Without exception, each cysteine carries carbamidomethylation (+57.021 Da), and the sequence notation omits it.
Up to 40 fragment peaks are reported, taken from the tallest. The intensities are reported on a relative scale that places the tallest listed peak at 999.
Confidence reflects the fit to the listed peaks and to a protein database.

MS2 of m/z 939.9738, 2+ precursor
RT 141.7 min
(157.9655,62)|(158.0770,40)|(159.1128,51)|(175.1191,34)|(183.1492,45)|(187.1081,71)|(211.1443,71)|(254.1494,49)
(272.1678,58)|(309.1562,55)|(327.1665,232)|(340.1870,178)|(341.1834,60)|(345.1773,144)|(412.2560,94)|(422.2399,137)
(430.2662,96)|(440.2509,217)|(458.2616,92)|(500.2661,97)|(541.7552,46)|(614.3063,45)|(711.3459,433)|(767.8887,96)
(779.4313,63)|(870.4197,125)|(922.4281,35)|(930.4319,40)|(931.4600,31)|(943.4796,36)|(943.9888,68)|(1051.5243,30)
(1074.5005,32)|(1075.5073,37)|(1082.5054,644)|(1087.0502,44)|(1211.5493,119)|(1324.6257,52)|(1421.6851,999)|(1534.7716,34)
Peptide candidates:
1) SVGTLPLEPDQQNPMPR - almost certain, 99%
Modified residues: none
Elemental formula: C80H131N23O27S
Calculated monoisotopic mass: 1877.9305 Da
Mass error: +1.3 ppm
Cleavages seen: 10 of 16
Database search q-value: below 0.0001
Measured neutral mass: 1877.933 Da
Order taken from the database: S1-V2, G3-T4, P9-D10, P14-P16
Fragment ions: 159.1128 = a2, 175.1191 = y1, 183.1492 = int. LP-CO, 187.1081 = b2, 211.1443 = int. LP, 327.1665 = b4-H2O, 340.1870 = int. PLE, 345.1773 = b4, 430.2662 = a5, 440.2509 = b5-H2O, 458.2616 = b5, 500.2661 = y4, 541.7552 = y9 2+, 614.3063 = y5, 711.3459 = y12 2+, 767.8887 = y13 2+, 779.4313 = b8-H2O, 870.4197 = y7, 931.4600 = precursor-NH3 2+, 1082.5054 = y9, 1211.5493 = y10, 1324.6257 = y11, 1421.6851 = y12, 1534.7716 = y13

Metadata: The sample: organism: Synechococcus; treatment: cyanophage infection. Protein digestion was performed with trypsin. Acquisition: HCD on Q Exactive.